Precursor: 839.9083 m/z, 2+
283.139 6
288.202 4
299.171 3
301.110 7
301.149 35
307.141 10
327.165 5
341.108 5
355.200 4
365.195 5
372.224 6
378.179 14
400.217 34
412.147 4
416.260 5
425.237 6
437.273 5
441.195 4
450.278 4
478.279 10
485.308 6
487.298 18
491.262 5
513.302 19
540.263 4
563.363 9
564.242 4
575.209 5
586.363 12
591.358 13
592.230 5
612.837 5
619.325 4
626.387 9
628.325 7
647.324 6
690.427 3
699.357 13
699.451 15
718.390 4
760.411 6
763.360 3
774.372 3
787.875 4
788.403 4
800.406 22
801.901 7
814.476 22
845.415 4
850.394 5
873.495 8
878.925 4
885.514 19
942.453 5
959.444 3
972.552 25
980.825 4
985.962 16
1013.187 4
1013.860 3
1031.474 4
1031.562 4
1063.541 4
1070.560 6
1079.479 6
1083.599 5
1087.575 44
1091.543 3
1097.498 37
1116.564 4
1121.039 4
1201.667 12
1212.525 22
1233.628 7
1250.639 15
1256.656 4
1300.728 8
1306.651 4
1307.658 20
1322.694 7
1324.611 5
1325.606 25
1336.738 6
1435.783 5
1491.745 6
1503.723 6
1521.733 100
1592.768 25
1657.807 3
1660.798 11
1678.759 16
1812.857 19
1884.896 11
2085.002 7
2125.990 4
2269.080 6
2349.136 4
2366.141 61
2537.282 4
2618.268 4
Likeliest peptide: ADNAGYDSADLVAQLR, 99%
Modifications: none | Theoretical neutral mass: 1677.7958 Da | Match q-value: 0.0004 | Protein: T-complex protein 1 subunit beta (Cct2, P80314) | Protein's organism: Mus musculus | Residues whose order the peaks leave open: A1-N3, L15-R16
Peaks accounted for: y2 = 288.202; y3 = 416.260; y4 = 487.298; y5 = 586.363; y6 = 699.451; y7 = 814.476; y8 = 885.514; y9 = 972.552; y10 = 1087.575; y11 = 1250.639; y12 = 1307.658; b3 = 301.110; b6 = 592.230; b5-NH3 = 412.147; b6-NH3 = 575.209; a6 = 564.242; internal VAQ = 299.171

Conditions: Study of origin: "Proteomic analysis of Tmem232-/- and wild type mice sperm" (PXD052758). The sample analysed here came from Mus musculus. Sample details: material: sperm from caudal epididymis; time: 8 weeks old; multiplexed genotypes: Tmem232 knockout and wild type. Cleaved with trypsin. Analysis was carried out on timsTOF Pro. Note that fragments of known charge are reported as if singly charged.